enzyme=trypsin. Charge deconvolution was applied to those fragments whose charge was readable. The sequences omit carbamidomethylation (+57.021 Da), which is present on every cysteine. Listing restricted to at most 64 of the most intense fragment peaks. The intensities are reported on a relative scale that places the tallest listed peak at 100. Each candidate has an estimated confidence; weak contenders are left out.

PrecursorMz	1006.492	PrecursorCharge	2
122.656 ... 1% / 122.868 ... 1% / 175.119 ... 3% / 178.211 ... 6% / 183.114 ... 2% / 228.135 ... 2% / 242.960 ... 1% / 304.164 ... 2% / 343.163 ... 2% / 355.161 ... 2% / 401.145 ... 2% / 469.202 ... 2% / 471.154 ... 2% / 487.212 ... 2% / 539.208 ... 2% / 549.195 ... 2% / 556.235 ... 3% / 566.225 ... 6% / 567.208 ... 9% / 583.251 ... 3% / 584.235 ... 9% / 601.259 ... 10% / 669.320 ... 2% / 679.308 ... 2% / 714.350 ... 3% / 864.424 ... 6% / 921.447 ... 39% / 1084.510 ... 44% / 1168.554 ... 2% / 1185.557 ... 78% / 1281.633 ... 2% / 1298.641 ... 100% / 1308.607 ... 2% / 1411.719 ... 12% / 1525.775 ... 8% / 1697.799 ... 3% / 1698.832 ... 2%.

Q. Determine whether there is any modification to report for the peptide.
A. No.

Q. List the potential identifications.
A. ISNGDNILTYGCSSLIER [0.99]

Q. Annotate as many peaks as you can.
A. 175.119: y1; 183.114: b2-18; 228.135: int. NI; 304.164: y2; 343.163: int. DNI; 355.161: b4-17; 401.145: int. NGDN; 469.202: b5-18; 487.212: b5; 583.251: b6-18; 584.235: b6-17; 601.259: b6; 714.350: b7; 864.424: y7; 921.447: y8; 1084.510: y9; 1185.557: y10; 1281.633: y11-17; 1298.641: y11; 1308.607: b12; 1411.719: y12; 1525.775: y13; 1697.799: y15

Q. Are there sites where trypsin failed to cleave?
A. Missed sites: 0.

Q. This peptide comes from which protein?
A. Translation initiation factor eIF2B subunit delta (LOC113496780, A0A7E5VUG7, Trichoplusia ni), residues 476 to 493.

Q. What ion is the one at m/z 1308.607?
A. Peak m/z 1308.607 -> b12: the first 12 residues (ISNGDNILTYGC), charge 1+.

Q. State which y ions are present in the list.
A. y1, y2, y7, y8, y9, y10, y11, y12, y13 and y15.